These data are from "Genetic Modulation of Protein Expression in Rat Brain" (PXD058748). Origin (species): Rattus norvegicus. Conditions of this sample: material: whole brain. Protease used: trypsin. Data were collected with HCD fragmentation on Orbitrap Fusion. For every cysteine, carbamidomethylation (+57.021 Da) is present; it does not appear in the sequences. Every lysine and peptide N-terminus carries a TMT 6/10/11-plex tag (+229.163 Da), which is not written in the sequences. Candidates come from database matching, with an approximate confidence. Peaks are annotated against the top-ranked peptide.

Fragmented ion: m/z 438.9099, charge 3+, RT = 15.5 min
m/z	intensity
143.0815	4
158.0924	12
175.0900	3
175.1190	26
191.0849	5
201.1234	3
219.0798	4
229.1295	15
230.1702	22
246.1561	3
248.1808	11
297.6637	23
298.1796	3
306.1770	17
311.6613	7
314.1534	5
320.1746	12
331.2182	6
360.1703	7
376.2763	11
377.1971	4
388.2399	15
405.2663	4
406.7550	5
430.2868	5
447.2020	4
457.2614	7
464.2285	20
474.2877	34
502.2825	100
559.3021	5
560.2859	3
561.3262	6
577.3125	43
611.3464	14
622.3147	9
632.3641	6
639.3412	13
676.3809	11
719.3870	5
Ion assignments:
y1: 175.1190
y2: 246.1561
y3: 377.1971
y4: 464.2285
y5: 577.3125
y6: 676.3809
b1: 331.2182
b2: 388.2399
b3: 502.2825
b4: 639.3412
b4²⁺: 320.1746
y1-NH3: 158.0924
y2-NH3: 229.1295
y3-NH3: 360.1703
y4-NH3: 447.2020
y5-H2O: 559.3021
y5-NH3: 560.2859
b4-NH3: 622.3147
b4-NH3²⁺: 311.6613
a3: 474.2877
a4: 611.3464
int. SM-CO: 191.0849
int. LS: 201.1234
int. SM: 219.0798
cleaved tag: 230.1702
Top candidate: TGNHVLSMAR
Est. probability: 99%
Next best: n/a
Modifications: only the fixed ones
Chemical formula: C52[13C]4H96N17[15N]O16S
Theoretical neutral mass: 1313.7077 Da
Species: Rattus norvegicus
Residues the ladder does not order: none